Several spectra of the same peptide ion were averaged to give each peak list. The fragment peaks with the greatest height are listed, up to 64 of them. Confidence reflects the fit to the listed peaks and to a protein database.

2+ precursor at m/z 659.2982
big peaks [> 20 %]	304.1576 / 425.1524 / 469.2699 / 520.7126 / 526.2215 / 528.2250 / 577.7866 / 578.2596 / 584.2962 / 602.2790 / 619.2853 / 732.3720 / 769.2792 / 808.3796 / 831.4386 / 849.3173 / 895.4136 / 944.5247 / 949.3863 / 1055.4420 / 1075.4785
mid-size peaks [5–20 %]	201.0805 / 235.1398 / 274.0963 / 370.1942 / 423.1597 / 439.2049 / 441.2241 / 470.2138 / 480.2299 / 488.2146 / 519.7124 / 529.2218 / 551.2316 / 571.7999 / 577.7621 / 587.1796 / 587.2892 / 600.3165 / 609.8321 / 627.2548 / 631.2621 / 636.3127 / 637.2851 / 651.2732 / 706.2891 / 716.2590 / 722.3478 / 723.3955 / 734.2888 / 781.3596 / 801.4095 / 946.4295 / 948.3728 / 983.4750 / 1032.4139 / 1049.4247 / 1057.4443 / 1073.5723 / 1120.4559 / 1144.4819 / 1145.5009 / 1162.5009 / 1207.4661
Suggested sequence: YVC(cam)SSHDVTIH [99%]
Modified residues: carbamidomethylation on C3
Source protein: Dihydroflavonol 4-reductase (A1, P51108)
Location: 256-266
Species: Zea mays
Residues whose order the peaks leave open: S5-H6
Assigned peaks: 1055.4420 -> y_9 | 895.4136 -> y_8 | 528.2250 -> y_9²⁺ | 584.2962 -> y_5 | 808.3796 -> y_7 | 849.3173 -> b_7 | 469.2699 -> y_4 | 425.1524 -> b_7²⁺ | 577.7621 -> y_10²⁺ | 370.1942 -> y_3 | 948.3728 -> b_8 | 1049.4247 -> b_9 | 1162.5009 -> b_10 | 439.2049 -> y_8-H2O²⁺ | 734.2888 -> b_6 | 1145.5009 -> b_10-H2O iso1 | 1144.4819 -> b_10-H2O | 706.2891 -> a_6 | 423.1597 -> b_3 | 716.2590 -> b_6-H2O | 235.1398 -> a_2

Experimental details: The sample derives from Zea mays. Spectra were acquired by CID fragmentation.